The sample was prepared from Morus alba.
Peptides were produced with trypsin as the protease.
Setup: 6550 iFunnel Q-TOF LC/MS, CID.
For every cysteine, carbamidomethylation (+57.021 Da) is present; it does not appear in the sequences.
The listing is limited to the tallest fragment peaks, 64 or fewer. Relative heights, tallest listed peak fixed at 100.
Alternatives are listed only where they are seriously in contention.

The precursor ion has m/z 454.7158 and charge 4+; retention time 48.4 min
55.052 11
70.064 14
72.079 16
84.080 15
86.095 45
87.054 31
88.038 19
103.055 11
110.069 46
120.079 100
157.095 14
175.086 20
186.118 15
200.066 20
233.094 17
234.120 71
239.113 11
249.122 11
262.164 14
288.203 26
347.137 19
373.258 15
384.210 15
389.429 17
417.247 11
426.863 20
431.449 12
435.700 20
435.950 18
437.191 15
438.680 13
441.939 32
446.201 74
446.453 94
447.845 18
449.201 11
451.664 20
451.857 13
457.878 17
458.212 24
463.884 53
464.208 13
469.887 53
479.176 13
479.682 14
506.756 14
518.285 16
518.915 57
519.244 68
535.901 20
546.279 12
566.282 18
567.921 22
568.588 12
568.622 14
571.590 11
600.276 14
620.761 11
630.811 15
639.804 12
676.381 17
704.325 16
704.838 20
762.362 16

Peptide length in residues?
The peptide has 14 residues.

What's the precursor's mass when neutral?
First m/z − 1.00728, then × 4: 1814.834 Da.

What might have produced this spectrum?
NFFEEHLHTDEEIR, probability 98%

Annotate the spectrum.
y2 = 288.203, y3 = 417.247, y4 = 546.279, y6 = 762.362, y8^2 = 506.756, y10^2 = 639.804, y11^2 = 704.325, y11^3 = 469.887, y12^3 = 518.915, y9-H2O^2 = 566.282, y10-H2O^2 = 630.811, a1 = 87.054, a2 = 234.120, Imm-L/I = 86.095, Imm-D = 88.038, Imm-H = 110.069, Imm-F = 120.079

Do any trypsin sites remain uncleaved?
Missed cleavages: none.

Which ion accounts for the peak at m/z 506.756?
The ion y8^2 gives the peak at m/z 506.756; it corresponds to the last 8 residues (LHTDEEIR), charge 2+.